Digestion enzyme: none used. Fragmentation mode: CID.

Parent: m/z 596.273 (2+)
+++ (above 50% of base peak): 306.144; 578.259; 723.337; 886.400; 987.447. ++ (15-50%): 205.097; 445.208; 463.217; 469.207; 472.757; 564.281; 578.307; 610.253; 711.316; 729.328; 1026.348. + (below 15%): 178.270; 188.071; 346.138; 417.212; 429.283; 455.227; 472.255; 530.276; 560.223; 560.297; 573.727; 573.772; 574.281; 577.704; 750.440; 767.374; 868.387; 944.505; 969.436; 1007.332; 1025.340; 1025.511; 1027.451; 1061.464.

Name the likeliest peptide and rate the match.
EYAVM(+15.99)LYTW - 0.99

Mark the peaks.
y1	205.097
y2	306.144
b3-H2O	346.138
b4-H2O	445.208
b4	463.217
y3	469.207
y4-H2O	564.281
b5	610.253
y5-H2O	711.316
b6	723.337
y5	729.328
b7-H2O	868.387
b7	886.400
b8-H2O	969.436
b8	987.447

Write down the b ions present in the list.
b4, b5, b6, b7 and b8.

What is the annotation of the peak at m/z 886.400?
m/z 886.400 is assigned as b7, that is, the first 7 residues (EYAVMLY), charge 1+.

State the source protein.
Cytoplasmic FMR1-interacting protein 1 (CYFIP1, Q7L576), residues 78 to 86 (not unique: other genes encoding it, 1).

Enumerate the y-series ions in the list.
y1, y2, y3 and y5.